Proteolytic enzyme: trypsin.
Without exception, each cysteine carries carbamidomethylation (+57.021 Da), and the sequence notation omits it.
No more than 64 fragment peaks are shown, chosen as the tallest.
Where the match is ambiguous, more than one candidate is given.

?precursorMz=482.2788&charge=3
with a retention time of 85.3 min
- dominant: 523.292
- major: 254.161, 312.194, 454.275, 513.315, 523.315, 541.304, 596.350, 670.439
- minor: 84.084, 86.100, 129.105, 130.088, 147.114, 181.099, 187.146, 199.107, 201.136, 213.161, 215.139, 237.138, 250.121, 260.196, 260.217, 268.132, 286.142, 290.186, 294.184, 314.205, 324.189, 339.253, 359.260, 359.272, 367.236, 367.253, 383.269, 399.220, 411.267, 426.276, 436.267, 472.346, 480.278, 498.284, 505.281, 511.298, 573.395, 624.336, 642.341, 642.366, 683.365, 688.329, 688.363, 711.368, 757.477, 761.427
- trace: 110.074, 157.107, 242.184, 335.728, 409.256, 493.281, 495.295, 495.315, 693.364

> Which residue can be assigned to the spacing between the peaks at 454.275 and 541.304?
Between the peaks lies a gap of 87.029, matching serine (S), for which the residue mass is 87.032.

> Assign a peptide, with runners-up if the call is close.
#1 RPLSSM(ox)SPTIVLK 99%

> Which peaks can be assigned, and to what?
130.088 = y1-NH3+, 147.114 = y1+, 237.138 = b2-NH3+, 242.184 = y2-H2O+, 254.161 = b2+, 260.196 = y2+, 314.205 = internal TIV, 335.728 = y6++, 339.253 = a3+, 359.260 = y3+, 399.220 = internal SPTI, 436.267 = b4-H2O+, 454.275 = b4+, 472.346 = y4+, 513.315 = a5+, 523.292 = b5-H2O+, 541.304 = b5+, 573.395 = y5+, 670.439 = y6+, 757.477 = y7+

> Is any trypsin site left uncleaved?
No missed sites.